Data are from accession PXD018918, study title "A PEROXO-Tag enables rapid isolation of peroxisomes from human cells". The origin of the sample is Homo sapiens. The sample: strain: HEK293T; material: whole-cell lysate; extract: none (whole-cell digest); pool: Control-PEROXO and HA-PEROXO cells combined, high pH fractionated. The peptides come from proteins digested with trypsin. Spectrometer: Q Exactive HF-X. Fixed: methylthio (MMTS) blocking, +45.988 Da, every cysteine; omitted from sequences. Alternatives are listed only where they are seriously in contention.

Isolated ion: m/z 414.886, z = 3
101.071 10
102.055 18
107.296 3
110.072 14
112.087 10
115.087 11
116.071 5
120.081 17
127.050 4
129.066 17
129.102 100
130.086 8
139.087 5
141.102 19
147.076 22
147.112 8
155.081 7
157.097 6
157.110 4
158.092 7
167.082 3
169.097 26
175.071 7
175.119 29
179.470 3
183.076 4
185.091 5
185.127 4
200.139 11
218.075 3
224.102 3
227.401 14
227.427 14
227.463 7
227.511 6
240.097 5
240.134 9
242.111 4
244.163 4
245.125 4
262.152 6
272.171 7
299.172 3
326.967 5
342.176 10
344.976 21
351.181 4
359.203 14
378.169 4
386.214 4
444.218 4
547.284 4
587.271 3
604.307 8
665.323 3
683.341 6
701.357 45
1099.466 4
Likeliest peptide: SSPAAKPGSTPSR (confidence 99%)
Modified residues: none
Chemical formula: C51H87N17O19
Calculated mass: 1241.6364 Da
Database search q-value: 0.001
From protein: Microtubule-associated protein RP/EB family member 2 (MAPRE2, Q15555)
Species: Homo sapiens
Fragment ions:
ion	m/z
imm(R-NH3)	112.09
a2	147.08
y1-H2O	157.11
y1-NH3	158.09
b2	175.07
y1	175.12
internal PAA	240.13
y2-NH3	245.13
y2	262.15
y3-NH3	342.18
y7++	351.18
y3	359.20
y5	547.28
y6-NH3	587.27
y6	604.31
y7-H2O	683.34
y7	701.36